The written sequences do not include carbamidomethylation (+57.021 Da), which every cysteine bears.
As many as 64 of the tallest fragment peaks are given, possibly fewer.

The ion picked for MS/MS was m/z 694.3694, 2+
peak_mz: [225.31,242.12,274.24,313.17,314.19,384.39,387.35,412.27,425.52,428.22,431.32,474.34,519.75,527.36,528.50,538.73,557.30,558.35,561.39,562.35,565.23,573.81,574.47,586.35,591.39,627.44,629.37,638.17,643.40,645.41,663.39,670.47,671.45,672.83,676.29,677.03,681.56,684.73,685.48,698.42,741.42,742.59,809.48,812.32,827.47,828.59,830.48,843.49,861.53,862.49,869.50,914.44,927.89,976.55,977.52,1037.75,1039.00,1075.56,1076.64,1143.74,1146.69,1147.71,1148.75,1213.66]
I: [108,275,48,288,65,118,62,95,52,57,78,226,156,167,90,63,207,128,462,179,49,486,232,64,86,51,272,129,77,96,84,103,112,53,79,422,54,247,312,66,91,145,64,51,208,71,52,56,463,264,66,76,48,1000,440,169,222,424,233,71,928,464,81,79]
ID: LQAVDYHSSLVR (99%)
Modifications: none
Elemental formula: C61H98N18O19
Calculated monoisotopic mass: 1386.7256 Da
Backbone bonds with an ion: 11 of 11
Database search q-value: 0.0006
Protein: Porin (MXAN_5855, Q1D031)
Protein's organism: Myxococcus xanthus
Measured neutral mass: 1386.724 Da
Peptide ends: one end was not made by the enzyme
Ion assignments: 976.55: y8, 1146.69: y10, 573.81: y10^2, 1147.71: y10 iso1, 861.53: y7, 561.39: y5, 977.52: y8 iso1, 1075.56: y9, 685.48: precursor-H2O^2, 313.17: b3, 242.12: b2, 862.49: y7 iso1, 1076.64: y9 iso1, 474.34: y4, 827.47: b7, 562.35: y5 iso1, 527.36: b5, 638.17: y11^2, 384.39: a4, 225.31: b2-NH3, 412.27: b4, 1213.66: b11, 431.32: y7^2, 914.44: b8, 828.59: b7 iso1, 698.42: y6, 809.48: b7-H2O, 387.35: y3, 843.49: y7-H2O, 681.56: y6-NH3, 274.24: y2

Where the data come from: Origin (species): Myxococcus xanthus DK 1622. Proteomics of Myxococcus xanthus colony boundaries formed between wild-type DK1622 and the incompatible immunity mutant ΔMXAN_0049 on agar plates. Cells from the boundary zone are compared with cells from non-boundary interaction zones (DK1622 against DK1622 and ΔMXAN_0049 against ΔMXAN_0049), with three biological replicates each. Sample details: strain: DK1622; material: colony cells from interaction zone; medium: CTT agar (1.5%); pairing: wild type with wild type (non-boundary); genotype: wild type. The enzyme used for digestion was trypsin. Instrument used: LTQ Orbitrap Velos. Fragmentation used: CID. Expect fragment mass errors of up to 0.5 m/z.